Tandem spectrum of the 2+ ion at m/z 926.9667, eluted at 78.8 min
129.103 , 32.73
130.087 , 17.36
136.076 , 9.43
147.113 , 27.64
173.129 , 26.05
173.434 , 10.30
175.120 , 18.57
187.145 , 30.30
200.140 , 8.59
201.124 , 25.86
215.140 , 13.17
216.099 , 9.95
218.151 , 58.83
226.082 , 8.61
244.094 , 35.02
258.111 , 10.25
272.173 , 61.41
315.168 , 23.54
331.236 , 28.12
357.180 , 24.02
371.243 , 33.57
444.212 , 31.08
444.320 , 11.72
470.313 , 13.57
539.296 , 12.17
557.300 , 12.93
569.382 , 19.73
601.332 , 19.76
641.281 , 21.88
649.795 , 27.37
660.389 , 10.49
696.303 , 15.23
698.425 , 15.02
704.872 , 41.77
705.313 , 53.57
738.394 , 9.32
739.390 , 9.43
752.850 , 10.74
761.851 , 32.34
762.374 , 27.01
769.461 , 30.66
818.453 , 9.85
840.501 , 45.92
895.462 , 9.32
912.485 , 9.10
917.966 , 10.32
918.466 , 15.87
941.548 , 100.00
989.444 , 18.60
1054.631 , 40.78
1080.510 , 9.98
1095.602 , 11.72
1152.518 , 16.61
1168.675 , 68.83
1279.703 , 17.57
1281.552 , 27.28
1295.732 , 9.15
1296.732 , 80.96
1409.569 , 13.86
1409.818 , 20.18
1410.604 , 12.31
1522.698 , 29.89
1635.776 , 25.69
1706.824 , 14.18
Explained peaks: y2 218.151, b11++ 705.313, y11++ 704.872, y1-H2O 129.103, b12++ 761.851, a2 187.145, b12 1522.698, y3 331.236, y1 147.113, b10 1281.552, y12++ 762.374, y2-NH3 201.124, b13 1635.776, b10++ 641.281, b8 989.444, y1-NH3 130.087, b9 1152.518, prec-NH3++ 918.466, b11-H2O++ 696.303, b14 1706.824, b2 215.140, y4 444.320, b12-H2O++ 752.850, prec-H2O++ 917.966, imm. Y 136.076, y2-H2O 200.140
Rank 1: TLN[+0.9840]DMRQEYEQLIAK (prob. 0.80); TLNDMRQ[+0.9840]EYEQLIAK (prob. 0.10)
Source protein: Keratin, type I cytoskeletal 9 (KRT9, P35527)
Protein positions: 322-336
Protein's organism: Homo sapiens
Neutral mass: 1851.919 Da

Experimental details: Species: Homo sapiens. Sample details: strain: A375; material: cell lysate; treatment: RNA pulldown bait EGFP RNA (control); extract: RNA pulldown, in-gel trypsin digest. Enzyme: trypsin. The instrument in this experiment was Orbitrap Fusion; ions were fragmented by HCD.